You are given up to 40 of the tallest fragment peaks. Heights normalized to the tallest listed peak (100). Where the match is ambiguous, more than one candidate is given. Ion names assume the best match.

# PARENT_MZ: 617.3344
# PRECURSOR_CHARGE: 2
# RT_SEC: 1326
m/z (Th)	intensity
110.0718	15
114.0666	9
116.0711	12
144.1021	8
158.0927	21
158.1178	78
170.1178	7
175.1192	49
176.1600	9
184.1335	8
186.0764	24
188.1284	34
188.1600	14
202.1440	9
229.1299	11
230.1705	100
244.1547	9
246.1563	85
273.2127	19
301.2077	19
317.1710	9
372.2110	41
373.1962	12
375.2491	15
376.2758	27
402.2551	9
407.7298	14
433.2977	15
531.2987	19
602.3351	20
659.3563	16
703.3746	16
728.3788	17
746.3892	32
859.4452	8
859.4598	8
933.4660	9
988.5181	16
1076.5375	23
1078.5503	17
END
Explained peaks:
* 158.0927 = y1-NH3+
* 175.1192 = y1+
* 229.1299 = y2-NH3+
* 230.1705 = whole tag
* 246.1563 = y2+
* 273.2127 = a1+
* 301.2077 = b1+
* 402.2551 = b2+
* 531.2987 = b3+
* 602.3351 = b4+
* 659.3563 = b5+
* 703.3746 = y7+
* 728.3788 = b6-H2O+
* 746.3892 = b6+
* 933.4660 = y9+
* 988.5181 = b8+
Possible sequences:
1. (+229.16)-ATEAGSLEAR, very strong
Mods: a TMT 6/10/11-plex tag on the N-terminus; Precursor error: -1.7 ppm; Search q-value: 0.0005; Protein: Rho guanine nucleotide exchange factor 2 (Arhgef2, Q60875); Measured neutral mass: 1232.654 Da; Order taken from the database: L7-E8

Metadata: The sample was obtained from Mus musculus. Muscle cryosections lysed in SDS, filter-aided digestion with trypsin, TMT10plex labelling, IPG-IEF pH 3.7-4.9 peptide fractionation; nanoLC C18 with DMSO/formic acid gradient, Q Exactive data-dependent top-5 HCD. The sample: strain: C57BL/6 background; material: tibialis anterior muscle; health: mixed: healthy and Duchenne muscular dystrophy models; multiplexed genotypes: wild type, mdx, mdx52 (3 mice each); fraction: IEF fraction 45. The proteins had been digested by trypsin. Peptides were fragmented with HCD and the spectra were recorded on Q Exactive.